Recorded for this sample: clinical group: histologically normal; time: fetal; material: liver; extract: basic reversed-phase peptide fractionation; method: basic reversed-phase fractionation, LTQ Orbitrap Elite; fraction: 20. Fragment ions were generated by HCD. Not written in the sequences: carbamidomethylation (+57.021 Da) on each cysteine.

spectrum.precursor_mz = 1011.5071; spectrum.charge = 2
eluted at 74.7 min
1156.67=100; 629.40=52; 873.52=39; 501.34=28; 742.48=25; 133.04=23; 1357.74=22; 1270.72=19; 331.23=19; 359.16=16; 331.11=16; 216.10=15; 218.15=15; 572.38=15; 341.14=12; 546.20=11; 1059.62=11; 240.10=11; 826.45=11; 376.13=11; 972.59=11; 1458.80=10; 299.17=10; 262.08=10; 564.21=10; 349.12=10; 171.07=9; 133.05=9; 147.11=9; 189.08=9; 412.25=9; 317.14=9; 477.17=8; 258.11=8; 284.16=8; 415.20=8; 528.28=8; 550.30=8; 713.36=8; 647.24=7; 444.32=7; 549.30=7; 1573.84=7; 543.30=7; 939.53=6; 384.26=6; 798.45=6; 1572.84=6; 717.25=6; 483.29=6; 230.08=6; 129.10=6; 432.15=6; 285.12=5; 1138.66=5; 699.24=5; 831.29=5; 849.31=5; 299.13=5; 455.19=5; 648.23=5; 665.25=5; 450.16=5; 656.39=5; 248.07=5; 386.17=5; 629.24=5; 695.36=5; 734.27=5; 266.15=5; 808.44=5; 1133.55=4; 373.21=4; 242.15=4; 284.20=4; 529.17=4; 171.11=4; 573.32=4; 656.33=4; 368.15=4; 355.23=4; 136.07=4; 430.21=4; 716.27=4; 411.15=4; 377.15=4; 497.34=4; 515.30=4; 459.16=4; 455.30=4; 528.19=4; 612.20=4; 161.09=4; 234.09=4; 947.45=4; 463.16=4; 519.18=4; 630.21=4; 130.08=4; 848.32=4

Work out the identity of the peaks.
y1 +K (147.11); y2 +A (218.15); y3 +L (331.23); y4 +L (444.32); y5 +G (501.34); y6 +A (572.38); y7 +G (629.40); y8 +L (742.48); y9 +M (873.52); y10 +V (972.59); y11 +S (1059.62); y12 +P (1156.67); y13 +N (1270.72); y14 +S (1357.74); y15 +T (1458.80); y16 +N (1572.84); b2 +TS (189.08); b3 +C (349.12); b4 +T (450.16); b5 +N (564.21); b6 +T (665.25); y1-NH3 (130.08); y12-H2O (1138.66); b2-H2O (171.07); b3-H2O (331.11); b4-H2O (432.15); b5-H2O (546.20); b6-H2O (647.24); b6-NH3 (648.23); b7-H2O (734.27); b8-H2O (848.32); b8-NH3 (849.31); a2 (161.09); int. LG (171.11); int. TN (216.10); int. CT-CO (234.09); int. LGA (242.15); int. SC (248.07); int. CT (262.08); int. PSV-H2O (266.15); int. PSV (284.16); int. GLL (284.20); int. SNP (299.13); int. LGAG (299.17); int. TNT (317.14); int. AGLL (355.23); int. CTN (376.13); int. SNPS (386.17); int. PSVM (415.20); int. SCTN (463.16); int. CTNT (477.17); int. PSVML (528.28); y16 iso1 (1573.84)

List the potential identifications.
1) TSCTNTSNPSVMLGAGLLAK (almost certain, 99%)

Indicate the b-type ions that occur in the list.
b2, b3, b4, b5 and b6.

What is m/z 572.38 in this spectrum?
m/z 572.38 = y6; the last 6 residues (AGLLAK), charge 1+.